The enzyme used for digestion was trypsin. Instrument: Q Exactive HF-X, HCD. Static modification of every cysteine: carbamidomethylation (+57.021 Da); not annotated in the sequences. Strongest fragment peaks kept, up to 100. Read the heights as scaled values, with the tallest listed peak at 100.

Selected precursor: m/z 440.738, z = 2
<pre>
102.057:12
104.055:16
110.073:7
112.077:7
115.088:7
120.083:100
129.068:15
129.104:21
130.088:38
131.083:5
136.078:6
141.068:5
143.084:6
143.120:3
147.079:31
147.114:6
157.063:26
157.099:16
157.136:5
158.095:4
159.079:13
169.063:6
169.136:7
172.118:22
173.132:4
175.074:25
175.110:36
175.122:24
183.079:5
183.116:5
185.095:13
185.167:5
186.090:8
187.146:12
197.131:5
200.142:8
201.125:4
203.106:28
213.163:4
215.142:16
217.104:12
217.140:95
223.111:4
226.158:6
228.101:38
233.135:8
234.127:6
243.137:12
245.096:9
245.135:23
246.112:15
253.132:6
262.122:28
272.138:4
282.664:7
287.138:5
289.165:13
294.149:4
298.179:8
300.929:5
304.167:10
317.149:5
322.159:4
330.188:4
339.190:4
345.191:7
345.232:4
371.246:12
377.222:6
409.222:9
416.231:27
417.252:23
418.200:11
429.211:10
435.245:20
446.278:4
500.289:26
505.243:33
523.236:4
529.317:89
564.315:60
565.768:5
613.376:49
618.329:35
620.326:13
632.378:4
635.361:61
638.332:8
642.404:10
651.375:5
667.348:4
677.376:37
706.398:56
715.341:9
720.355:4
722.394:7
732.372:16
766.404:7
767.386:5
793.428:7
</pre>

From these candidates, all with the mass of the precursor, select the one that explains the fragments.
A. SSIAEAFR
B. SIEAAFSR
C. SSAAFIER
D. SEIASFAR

Answer: C (SSAAFIER).

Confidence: almost certain, 99%
Explained peaks:
y1 +R: 175.122
y2 +E: 304.167
y3 +I: 417.252
y4++ +F: 282.664
y5 +A: 635.361
y6 +A: 706.398
y7 +S: 793.428
b2 +SS: 175.074
b3 +A: 246.112
b4 +A: 317.149
y1-NH3: 158.095
y2-NH3: 287.138
y5-NH3: 618.329
y6-NH3++: 345.191
b2-H2O: 157.063
b3-H2O: 228.101
a2: 147.079
immonium E: 102.057
immonium F: 120.083